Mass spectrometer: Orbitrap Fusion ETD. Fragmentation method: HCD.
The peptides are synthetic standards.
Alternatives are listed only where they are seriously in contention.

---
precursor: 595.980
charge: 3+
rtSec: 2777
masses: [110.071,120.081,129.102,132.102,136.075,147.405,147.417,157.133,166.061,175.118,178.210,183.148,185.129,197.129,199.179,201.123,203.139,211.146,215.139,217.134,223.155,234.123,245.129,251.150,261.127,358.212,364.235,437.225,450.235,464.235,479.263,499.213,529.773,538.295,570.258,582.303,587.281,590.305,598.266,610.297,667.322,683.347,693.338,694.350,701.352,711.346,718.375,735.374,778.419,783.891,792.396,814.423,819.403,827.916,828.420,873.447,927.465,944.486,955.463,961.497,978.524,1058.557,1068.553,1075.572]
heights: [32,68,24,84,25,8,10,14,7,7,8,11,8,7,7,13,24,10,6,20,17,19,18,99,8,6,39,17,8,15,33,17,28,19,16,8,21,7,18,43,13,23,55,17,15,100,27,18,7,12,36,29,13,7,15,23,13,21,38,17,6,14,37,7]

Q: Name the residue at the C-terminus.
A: L/I = leucine or isoleucine.

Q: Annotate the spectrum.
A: 132.102 = y1 +L | 203.139 = y2 +A | 718.375 = y7 | 978.524 = y9 +FL | 1075.572 = y10 +P | 538.295 = y10^2 | 251.150 = b2 +LH | 364.235 = b3 +I | 479.263 = b4 +D | 610.297 = b5 +M | 711.346 = b6 +T | 955.463 = b8 +PF | 1068.553 = b9 +L | 735.374 = b13^2 | 792.396 = b14^2 +N | 827.916 = b15^2 +A | 185.129 = y2-18 | 701.352 = y7-17 | 814.423 = y8-17 | 961.497 = y9-17 | 1058.557 = y10-17 | 529.773 = y10-17^2 | 693.338 = b6-18 | 783.891 = b14-17^2 | 819.403 = b15-17^2 | 223.155 = a2 | 582.303 = a5 | 683.347 = a6 | 927.465 = a8 | 590.305 = prec-17^3 | 217.134 = int PF-28 | 245.129 = int PF | 358.212 = int PFL | 110.071 = H immonium | 120.081 = F immonium | 694.350 = b6-18 M+1

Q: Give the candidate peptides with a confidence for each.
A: LHIDMTPFLKESGNAL
Estimated confidence: confident, 99%

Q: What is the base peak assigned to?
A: m/z 711.346 is due to b6, that is, the first 6 residues (LHIDMT), charge 1+.

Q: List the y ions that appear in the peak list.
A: y1, y2, y7, y9 and y10.

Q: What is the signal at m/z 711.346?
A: m/z 711.346: b6, the first 6 residues (LHIDMT), charge 1+.